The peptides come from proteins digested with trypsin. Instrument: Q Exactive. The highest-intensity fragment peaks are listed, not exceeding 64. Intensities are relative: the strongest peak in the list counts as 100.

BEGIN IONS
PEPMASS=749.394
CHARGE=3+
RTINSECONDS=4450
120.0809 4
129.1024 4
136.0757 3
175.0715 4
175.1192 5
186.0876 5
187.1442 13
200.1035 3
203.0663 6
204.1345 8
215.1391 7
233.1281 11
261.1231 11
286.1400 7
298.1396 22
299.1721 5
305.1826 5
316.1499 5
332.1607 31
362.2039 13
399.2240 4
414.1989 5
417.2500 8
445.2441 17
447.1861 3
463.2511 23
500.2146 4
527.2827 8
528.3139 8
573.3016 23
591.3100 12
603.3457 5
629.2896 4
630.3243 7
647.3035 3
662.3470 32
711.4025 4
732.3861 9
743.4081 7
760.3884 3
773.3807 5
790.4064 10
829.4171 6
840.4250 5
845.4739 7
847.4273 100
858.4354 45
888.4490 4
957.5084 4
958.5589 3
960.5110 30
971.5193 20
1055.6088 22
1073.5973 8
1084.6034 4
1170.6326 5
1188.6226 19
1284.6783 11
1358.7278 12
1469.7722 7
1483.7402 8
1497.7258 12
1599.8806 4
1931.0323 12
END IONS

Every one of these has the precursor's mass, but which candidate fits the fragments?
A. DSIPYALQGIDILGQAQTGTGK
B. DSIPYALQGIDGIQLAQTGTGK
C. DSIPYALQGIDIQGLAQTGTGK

DSIPYALQGIDILGQAQTGTGK, option A.

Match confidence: secure
Fragment ions: y9 (847.4273), y7 (662.3470), internal PYA (332.1607), y10 (960.5110), y5 (463.2511), y6-18 (573.3016), b3-18 (298.1396), y12 (1188.6226), y5-18 (445.2441), y4 (362.2039), y19 (1931.0323), y6 (591.3100), y14 (1358.7278), internal PY (261.1231), internal PY-28 (233.1281), y13-17 (1284.6783), y8 (790.4064), y11 (1073.5973), y2 (204.1345), y15-17 (1469.7722), internal GID (286.1400), internal PYALQG (630.3243), b2 (203.0663), y9-18 (829.4171), y3 (305.1826), internal LQG (299.1721), y8-17 (773.3807), internal QGID (414.1989), internal QG (186.0876), b3 (316.1499), y1-18 (129.1024), y16 (1599.8806), y19-17^2 (957.5084), a2 (175.0715), internal GIDI (399.2240), b8 (888.4490), b6-18 (629.2896), b7 (760.3884), immonium Y (136.0757), b6 (647.3035), internal QA (200.1035)